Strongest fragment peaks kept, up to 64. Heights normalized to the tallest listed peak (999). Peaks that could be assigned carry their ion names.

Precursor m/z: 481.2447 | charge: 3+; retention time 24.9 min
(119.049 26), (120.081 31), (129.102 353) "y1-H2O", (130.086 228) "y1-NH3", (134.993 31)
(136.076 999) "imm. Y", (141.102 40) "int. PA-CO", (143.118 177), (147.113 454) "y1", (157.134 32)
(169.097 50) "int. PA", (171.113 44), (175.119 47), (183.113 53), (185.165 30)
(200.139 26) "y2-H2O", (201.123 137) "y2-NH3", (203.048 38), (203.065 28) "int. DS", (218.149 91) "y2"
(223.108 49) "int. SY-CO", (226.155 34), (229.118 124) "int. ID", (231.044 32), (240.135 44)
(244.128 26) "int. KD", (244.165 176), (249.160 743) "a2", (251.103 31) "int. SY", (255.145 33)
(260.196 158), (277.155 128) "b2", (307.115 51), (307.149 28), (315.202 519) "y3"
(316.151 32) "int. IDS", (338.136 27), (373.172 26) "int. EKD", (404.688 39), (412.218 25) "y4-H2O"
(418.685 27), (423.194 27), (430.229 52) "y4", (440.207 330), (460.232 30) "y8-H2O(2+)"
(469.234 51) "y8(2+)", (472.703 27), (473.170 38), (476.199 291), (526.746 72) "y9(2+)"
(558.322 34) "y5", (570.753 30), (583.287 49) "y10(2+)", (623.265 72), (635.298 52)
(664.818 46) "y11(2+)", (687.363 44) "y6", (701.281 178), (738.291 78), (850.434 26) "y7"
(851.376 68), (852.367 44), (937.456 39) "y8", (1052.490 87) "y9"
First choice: LYIDSYEKDPAK
Posterior probability: 99%
PTMs: none; Intensity explained: 66%; Backbone bonds with an ion: 11 of 11; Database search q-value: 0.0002; Observed mass: 1440.712 Da

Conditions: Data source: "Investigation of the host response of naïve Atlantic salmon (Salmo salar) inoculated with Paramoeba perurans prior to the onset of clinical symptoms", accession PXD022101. The origin of the sample is Salmo salar. Sample details: material: blood serum. Enzyme used for proteolysis: trypsin. Mass spectrometer: Q Exactive. Fragmentation method: HCD.